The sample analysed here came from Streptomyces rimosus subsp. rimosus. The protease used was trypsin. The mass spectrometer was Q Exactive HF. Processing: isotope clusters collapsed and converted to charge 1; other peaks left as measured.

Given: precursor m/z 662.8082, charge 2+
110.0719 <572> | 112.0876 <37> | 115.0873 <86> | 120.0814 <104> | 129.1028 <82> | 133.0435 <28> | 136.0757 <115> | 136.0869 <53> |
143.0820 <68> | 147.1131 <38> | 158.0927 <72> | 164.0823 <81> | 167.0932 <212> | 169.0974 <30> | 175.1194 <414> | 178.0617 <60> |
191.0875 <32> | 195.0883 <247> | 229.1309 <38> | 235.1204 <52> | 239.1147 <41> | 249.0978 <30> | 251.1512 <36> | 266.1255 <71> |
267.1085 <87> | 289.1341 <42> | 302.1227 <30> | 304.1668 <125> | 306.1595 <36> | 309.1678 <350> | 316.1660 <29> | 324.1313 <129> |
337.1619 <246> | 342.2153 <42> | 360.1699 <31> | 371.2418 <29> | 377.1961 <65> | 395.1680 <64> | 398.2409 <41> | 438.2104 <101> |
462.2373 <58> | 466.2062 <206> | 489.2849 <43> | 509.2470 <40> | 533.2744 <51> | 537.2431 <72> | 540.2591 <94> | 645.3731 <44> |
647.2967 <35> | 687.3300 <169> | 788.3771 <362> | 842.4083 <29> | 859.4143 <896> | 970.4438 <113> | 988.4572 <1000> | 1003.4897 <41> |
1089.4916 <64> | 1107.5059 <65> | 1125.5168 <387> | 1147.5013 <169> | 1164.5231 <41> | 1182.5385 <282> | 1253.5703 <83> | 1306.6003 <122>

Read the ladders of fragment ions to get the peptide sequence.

The precursor is at m/z 662.8082, its charge is 2+, and its neutral mass is 1323.602 Da.

y series from the C-terminal end, starting value H2O + H+ (19.018):
y1 175.1194: +156.1016 = R
y2 306.1595: +131.0401 = M
y3 377.1961: +71.0366 = A
y4 540.2591: +163.0630 = Y
y5 687.3300: +147.0709 = F
y6 788.3771: +101.0471 = T
y7 859.4143: +71.0372 = A
y8 988.4572: +129.0429 = E
y9 1125.5168: +137.0596 = H
y10 1182.5385: +57.0217 = G
y11 1253.5703: +71.0318 = A
What is left from the last y ion to MH+: 71.04 = A

Take a proton (1.007) as the start and read the b series from the N-terminus:
b2 143.0820: +142.0747 = a gap consistent with A + A
b4 337.1619: +194.0799 = perhaps G + H (order unknown)
b5 466.2062: +129.0443 = E
b6 537.2431: +71.0369 = A

We match the spectrum to AAGHEATFYAMR, calculated mass 1323.603 Da.

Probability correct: 0.99
Labelled peaks:
110.0719,immonium H
112.0876,immonium R-NH3
115.0873,a2
120.0814,immonium F
136.0757,immonium Y
143.0820,b2
158.0927,y1-NH3
167.0932,GH-CO internal
175.1194,y1
195.0883,GH internal
239.1147,HE-CO internal
249.0978,HE-H2O internal
266.1255,AGH internal
267.1085,HE internal
289.1341,y2-NH3
306.1595,y2
309.1678,a4
324.1313,GHE internal
337.1619,b4
360.1699,y3-NH3
377.1961,y3
395.1680,AGHE internal
438.2104,a5
466.2062,b5
509.2470,a6
537.2431,b6
540.2591,y4
687.3300,y5
788.3771,y6
859.4143,y7
970.4438,y8-H2O
988.4572,y8
1107.5059,y9-H2O
1125.5168,y9
1164.5231,y10-H2O
1182.5385,y10
1253.5703,y11